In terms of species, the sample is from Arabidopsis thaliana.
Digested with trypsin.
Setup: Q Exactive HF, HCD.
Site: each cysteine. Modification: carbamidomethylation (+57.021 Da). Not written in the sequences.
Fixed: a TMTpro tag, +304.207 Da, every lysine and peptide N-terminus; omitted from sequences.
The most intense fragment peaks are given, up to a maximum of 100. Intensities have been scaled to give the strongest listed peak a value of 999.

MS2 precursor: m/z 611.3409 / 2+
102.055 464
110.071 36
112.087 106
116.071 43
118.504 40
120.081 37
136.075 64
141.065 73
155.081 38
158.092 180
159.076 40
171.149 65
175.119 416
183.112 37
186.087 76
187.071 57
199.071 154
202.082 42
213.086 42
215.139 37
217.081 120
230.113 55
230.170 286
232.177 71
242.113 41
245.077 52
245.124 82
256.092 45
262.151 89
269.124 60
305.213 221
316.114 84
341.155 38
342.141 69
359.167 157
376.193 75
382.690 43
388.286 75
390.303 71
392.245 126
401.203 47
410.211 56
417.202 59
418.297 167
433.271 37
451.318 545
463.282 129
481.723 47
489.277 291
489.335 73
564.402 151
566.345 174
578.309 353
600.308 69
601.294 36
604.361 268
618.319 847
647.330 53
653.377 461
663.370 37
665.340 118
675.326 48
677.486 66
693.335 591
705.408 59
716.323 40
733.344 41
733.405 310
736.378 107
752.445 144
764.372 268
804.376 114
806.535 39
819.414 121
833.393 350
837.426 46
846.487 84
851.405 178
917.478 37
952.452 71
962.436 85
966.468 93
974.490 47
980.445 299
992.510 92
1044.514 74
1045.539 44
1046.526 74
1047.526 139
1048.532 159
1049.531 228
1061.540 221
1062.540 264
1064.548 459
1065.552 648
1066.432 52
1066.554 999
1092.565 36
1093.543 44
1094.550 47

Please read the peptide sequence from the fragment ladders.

The neutral mass is 1220.667 Da for the 2+ precursor at m/z 611.3409.

From a start of water plus a proton (19.018), the y ions read from the C-terminal end:
y1 175.119: +156.101 = R
y2 262.151: +87.032 = S
y3 376.193: +114.042 = N
y4 489.277: +113.084 = L/I
y5 618.319: +129.042 = E
y6 733.344: +115.025 = D
y7 804.376: +71.032 = A
From the last y ion up to MH+: 417.30 = L/I with the terminal +304.21

b series | from N-terminus | start H+ (1.007):
b1 418.297: +417.290 = L/I with the terminal +304.21
b2 489.335: +71.038 = A
b3 604.361: +115.026 = D
b4 733.405: +129.044 = E
b5 846.487: +113.082 = L/I
From the final b ion to the full peptide (MH+, water subtracted): 357.18 = residues left unassigned

So the match is LADEINSR, and its mass works out to 1220.669 Da. The steps do not tell L from I, so the letters chosen there are not shown by the ladders.

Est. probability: 99%
What each peak is: 175.119 y1, 262.151 y2, 376.193 y3, 489.277 y4, 618.319 y5, 733.344 y6, 804.376 y7, 418.297 b1, 489.335 b2, 604.361 b3, 733.405 b4, 846.487 b5, 158.092 y1-NH3, 245.124 y2-NH3, 359.167 y3-NH3, 600.308 y5-H2O, 601.294 y5-NH3, 716.323 y6-NH3, 390.303 a1, 705.408 a4, 316.114 int. ADE, 102.055 E immonium, 112.087 R-NH3 immonium, 305.213 intact tag
Likely co-fragmented peptide: SADDASEVVSDK (3+, m/z 610.99): 451.318 y1, 463.282 b2, 566.345 y2, 578.309 b3, 653.377 y3, 693.335 b4, 752.445 y4, 764.372 b5, 851.405 b6, 980.445 b7